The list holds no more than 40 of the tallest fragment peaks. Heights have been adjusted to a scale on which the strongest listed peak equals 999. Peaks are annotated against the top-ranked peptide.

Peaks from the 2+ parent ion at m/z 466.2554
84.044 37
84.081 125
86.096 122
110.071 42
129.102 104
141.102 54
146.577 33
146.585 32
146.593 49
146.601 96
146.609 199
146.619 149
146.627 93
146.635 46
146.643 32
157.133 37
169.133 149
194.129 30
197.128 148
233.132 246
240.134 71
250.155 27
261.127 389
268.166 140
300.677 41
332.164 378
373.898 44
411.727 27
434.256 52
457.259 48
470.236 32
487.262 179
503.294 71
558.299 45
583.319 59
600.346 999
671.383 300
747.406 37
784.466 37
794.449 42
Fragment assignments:
y5	503.294
y6	600.346
y6 2+	300.677
y7	671.383
y8	784.466
b2	261.127
b3	332.164
y6-NH3	583.319
b2-CH4SO	197.128
b3-CH4SO	268.166
a2	233.132
parent-CH4SO 2+	434.256
L/I immonium	86.096
Ranking:
- M(ox)LAPGGTRI (confident, 99%)
Modifications: oxidation on M1
Mass error: +0.6 ppm
Intensity explained: 62%
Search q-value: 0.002
From protein: eIF5-mimic protein 1 (BZW2, Q9Y6E2)
Protein positions: 77-85
Protein's organism: Homo sapiens

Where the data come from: The biological source of the sample is Homo sapiens. Sample details: run type: fraction series; strain: SK-N-MC expressing HLA-A*02:01; material: cells; health: Ewing sarcoma; treatment: interferon gamma; dose: 100 IU/mL; time: 24 h; extract: HLA class I peptides (bb7.2 immunoprecipitation); fraction: 6. The peptides were not produced by a protease digestion step. Data were collected with HCD fragmentation on Orbitrap Fusion.